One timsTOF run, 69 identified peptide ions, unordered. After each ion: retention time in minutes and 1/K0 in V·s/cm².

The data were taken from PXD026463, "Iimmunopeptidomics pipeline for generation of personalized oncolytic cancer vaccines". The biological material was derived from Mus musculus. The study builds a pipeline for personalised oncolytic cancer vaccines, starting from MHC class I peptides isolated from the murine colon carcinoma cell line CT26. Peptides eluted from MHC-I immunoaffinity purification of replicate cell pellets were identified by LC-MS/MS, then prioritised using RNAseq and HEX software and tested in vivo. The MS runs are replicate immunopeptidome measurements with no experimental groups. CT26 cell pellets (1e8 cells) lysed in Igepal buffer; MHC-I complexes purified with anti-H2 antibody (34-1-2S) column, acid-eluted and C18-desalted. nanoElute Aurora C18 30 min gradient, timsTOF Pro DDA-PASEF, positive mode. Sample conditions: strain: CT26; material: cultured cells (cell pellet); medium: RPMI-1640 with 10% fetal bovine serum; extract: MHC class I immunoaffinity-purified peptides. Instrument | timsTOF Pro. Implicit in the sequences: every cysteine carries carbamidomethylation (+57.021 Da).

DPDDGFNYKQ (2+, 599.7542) RT 15.0 min; 1/K0 = 0.911
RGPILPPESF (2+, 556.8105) RT 20.5 min; 1/K0 = 0.891
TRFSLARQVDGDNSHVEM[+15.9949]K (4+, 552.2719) RT 11.6 min; 1/K0 = 0.869
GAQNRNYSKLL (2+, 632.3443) RT 12.0 min; 1/K0 = 0.978
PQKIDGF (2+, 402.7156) RT 13.8 min; 1/K0 = 0.775
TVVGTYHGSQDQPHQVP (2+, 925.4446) RT 12.4 min; 1/K0 = 1.176
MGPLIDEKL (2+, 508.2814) RT 20.6 min; 1/K0 = 0.862
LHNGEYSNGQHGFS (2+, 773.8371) RT 9.9 min; 1/K0 = 1.032
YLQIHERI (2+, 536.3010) RT 14.9 min; 1/K0 = 0.918
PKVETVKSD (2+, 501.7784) RT 10.3 min; 1/K0 = 0.832
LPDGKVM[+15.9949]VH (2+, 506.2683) RT 10.5 min; 1/K0 = 0.842
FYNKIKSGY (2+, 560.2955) RT 11.2 min; 1/K0 = 0.922
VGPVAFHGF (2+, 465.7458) RT 20.9 min; 1/K0 = 0.820
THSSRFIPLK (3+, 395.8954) RT 10.7 min; 1/K0 = 0.787
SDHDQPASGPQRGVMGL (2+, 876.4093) RT 15.2 min; 1/K0 = 1.095
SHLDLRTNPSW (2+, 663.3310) RT 17.0 min; 1/K0 = 0.964
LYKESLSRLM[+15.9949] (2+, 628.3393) RT 13.6 min; 1/K0 = 1.001
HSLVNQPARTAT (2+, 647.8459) RT 9.6 min; 1/K0 = 0.955
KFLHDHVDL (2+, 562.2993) RT 13.3 min; 1/K0 = 0.896
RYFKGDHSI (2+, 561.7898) RT 9.1 min; 1/K0 = 0.905
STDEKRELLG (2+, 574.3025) RT 10.7 min; 1/K0 = 0.929
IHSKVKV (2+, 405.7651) RT 8.6 min; 1/K0 = 0.782
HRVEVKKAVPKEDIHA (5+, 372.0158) RT 9.4 min; 1/K0 = 0.745
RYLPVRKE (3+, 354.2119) RT 3.4 min; 1/K0 = 0.716
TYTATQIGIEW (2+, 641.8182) RT 26.9 min; 1/K0 = 0.945
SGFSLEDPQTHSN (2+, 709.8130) RT 16.3 min; 1/K0 = 0.991
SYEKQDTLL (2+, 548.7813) RT 15.1 min; 1/K0 = 0.916
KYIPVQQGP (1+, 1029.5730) RT 13.9 min; 1/K0 = 1.122
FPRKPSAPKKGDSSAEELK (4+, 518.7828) RT 9.4 min; 1/K0 = 0.874
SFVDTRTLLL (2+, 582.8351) RT 26.0 min; 1/K0 = 0.929
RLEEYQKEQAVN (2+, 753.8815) RT 10.1 min; 1/K0 = 1.043
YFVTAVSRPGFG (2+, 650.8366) RT 20.3 min; 1/K0 = 0.963
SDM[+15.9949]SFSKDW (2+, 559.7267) RT 16.1 min; 1/K0 = 0.873
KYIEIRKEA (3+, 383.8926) RT 9.6 min; 1/K0 = 0.741
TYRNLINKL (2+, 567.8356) RT 15.5 min; 1/K0 = 0.928
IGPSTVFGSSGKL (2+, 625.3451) RT 20.3 min; 1/K0 = 0.950
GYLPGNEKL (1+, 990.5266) RT 16.4 min; 1/K0 = 0.963
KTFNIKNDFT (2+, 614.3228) RT 14.8 min; 1/K0 = 0.956
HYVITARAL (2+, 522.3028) RT 14.1 min; 1/K0 = 0.907
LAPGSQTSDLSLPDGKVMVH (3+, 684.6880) RT 19.6 min; 1/K0 = 0.951
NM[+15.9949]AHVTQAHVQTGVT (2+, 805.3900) RT 10.2 min; 1/K0 = 1.087
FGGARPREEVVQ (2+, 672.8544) RT 14.9 min; 1/K0 = 1.006
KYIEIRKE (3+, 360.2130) RT 8.8 min; 1/K0 = 0.711
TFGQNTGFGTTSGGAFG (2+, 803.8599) RT 22.4 min; 1/K0 = 1.062
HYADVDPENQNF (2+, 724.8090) RT 17.2 min; 1/K0 = 0.981
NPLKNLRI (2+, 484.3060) RT 17.4 min; 1/K0 = 0.862
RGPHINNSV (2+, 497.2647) RT 2.0 min; 1/K0 = 0.835
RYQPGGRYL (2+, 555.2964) RT 11.0 min; 1/K0 = 0.904
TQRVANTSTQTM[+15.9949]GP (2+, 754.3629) RT 9.5 min; 1/K0 = 1.029
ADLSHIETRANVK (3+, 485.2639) RT 11.5 min; 1/K0 = 0.811
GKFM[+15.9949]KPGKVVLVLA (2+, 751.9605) RT 19.4 min; 1/K0 = 1.058
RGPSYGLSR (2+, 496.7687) RT 9.2 min; 1/K0 = 0.850
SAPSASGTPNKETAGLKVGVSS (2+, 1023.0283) RT 13.6 min; 1/K0 = 1.209
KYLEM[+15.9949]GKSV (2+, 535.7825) RT 9.3 min; 1/K0 = 0.889
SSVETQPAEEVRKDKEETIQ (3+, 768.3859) RT 12.4 min; 1/K0 = 1.003
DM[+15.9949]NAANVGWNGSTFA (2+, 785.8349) RT 23.7 min; 1/K0 = 1.033
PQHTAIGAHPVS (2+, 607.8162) RT 9.8 min; 1/K0 = 0.939
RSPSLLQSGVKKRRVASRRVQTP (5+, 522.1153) RT 9.6 min; 1/K0 = 0.849
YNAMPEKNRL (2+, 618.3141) RT 11.7 min; 1/K0 = 0.977
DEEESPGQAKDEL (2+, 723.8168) RT 13.9 min; 1/K0 = 1.009
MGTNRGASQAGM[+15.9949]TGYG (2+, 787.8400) RT 9.9 min; 1/K0 = 1.040
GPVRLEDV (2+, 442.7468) RT 16.1 min; 1/K0 = 0.796
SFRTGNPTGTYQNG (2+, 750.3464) RT 11.9 min; 1/K0 = 1.009
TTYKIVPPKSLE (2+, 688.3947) RT 15.8 min; 1/K0 = 1.024
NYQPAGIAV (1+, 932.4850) RT 19.6 min; 1/K0 = 1.158
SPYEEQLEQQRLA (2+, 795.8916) RT 17.1 min; 1/K0 = 1.055
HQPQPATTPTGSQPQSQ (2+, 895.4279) RT 10.0 min; 1/K0 = 1.110
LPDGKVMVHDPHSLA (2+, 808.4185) RT 14.7 min; 1/K0 = 1.113
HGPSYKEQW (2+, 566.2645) RT 10.8 min; 1/K0 = 0.905